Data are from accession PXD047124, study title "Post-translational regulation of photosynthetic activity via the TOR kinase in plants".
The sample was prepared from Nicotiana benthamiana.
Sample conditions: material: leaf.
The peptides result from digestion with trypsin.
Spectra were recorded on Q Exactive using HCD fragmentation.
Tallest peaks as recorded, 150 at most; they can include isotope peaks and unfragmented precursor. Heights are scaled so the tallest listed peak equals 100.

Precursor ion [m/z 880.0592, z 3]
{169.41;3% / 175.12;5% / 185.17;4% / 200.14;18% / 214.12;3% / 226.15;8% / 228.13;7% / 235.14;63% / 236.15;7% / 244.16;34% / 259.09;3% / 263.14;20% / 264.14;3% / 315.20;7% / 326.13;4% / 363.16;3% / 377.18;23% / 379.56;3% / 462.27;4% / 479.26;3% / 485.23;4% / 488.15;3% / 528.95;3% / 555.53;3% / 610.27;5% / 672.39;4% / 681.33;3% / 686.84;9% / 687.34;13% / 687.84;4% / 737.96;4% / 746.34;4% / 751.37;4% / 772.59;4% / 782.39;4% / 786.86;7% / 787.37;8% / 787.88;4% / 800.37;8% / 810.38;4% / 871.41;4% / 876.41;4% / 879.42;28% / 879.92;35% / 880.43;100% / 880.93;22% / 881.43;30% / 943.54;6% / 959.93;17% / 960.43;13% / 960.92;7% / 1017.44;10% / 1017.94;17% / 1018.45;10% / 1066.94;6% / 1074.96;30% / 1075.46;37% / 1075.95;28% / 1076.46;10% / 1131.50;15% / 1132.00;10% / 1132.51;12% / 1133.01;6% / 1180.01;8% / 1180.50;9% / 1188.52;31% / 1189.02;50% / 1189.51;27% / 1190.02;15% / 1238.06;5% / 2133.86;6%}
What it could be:
  YVNIDDC(cam)WAEPQRDDQGNFAPK (confidence 0.99)
PTMs: carbamidomethylation on C7 | Mass error: +0.1 ppm | Share of listed intensity explained: 59% | Backbone bonds with an ion: 13 of 21 | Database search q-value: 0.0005
Labelled peaks: {"200.14": "int NI-CO", "214.12": "int VN", "226.15": "y2-H2O+", "228.13": "int NI", "235.14": "a2+", "236.15": "a2+ iso1", "244.16": "y2+", "263.14": "b2+", "264.14": "b2+ iso1", "315.20": "y3+", "377.18": "b3+", "462.27": "y4+", "686.84": "y12++", "687.34": "y12++ iso1", "687.84": "y12++ iso2", "751.37": "y13++", "786.86": "y14++", "871.41": "y15-NH3++", "876.41": "y8+", "959.93": "y16++", "960.43": "y16++ iso1", "960.92": "y16++ iso2", "1017.44": "y17++", "1017.94": "y17++ iso1", "1074.96": "y18++", "1075.46": "y18++ iso1", "1075.95": "y18++ iso2", "1076.46": "y18++ iso3", "1131.50": "y19++", "1132.00": "y19++ iso1", "1132.51": "y19++ iso2", "1133.01": "y19++ iso3", "1180.01": "y20-NH3++", "1188.52": "y20++", "1189.02": "b20-H2O++", "1238.06": "y21++"}